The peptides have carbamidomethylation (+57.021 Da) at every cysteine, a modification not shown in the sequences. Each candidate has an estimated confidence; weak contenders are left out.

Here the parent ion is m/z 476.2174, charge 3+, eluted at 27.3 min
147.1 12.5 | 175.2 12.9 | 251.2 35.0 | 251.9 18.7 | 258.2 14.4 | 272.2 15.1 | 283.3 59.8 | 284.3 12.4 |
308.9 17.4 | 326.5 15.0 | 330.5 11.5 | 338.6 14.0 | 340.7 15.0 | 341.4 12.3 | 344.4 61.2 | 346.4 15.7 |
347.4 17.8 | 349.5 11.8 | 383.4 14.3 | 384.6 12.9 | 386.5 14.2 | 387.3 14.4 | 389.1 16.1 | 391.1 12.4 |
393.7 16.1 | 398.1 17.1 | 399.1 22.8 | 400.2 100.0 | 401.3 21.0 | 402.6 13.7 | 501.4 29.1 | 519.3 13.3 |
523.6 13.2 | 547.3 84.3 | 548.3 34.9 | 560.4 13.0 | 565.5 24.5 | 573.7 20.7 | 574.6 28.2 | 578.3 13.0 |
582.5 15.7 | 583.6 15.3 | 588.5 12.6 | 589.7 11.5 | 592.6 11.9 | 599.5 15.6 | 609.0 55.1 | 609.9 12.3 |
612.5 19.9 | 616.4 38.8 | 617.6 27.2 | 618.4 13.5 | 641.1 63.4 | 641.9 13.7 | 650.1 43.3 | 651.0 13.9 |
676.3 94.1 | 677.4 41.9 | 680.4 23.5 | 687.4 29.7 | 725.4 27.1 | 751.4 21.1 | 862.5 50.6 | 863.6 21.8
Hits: {"RDQFEADM(+15.99)RDK": 0.99}
Modifications: oxidation on M8
Elemental formula: C57H91N19O22S
Monoisotopic mass: 1425.6307 Da
Precursor mass error: -0.2 ppm
Matched intensity: 45%
Taxon: Bdellovibrio bacteriovorus
Precursor neutral mass: 1425.630 Da
Order not fixed by the main ion series: R1-D2, M8-D10
Assignments:
147.1: y1
251.2: y6³⁺
272.2: b2
283.3: y4²⁺
340.7: y5²⁺
400.2: b3
519.3: a4
547.3: b4
548.3: b4 isotope
565.5: y4
578.3: y9²⁺
641.1: b10²⁺
676.3: b5
677.4: b5 isotope
680.4: y5
751.4: y6
862.5: b7
863.6: b7 isotope

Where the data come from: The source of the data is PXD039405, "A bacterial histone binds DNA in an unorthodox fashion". The sample: organism: Bdellovibrio bacteriovorus; material: cells; extract: sucrose gradient top fraction (soluble cytosolic proteins); method: LTQ Orbitrap Velos, CID, 120 min stepped gradient. For digestion, trypsin was used. Fragmentation was carried out by CID. The fragment scans are low resolution (about ±0.5 m/z).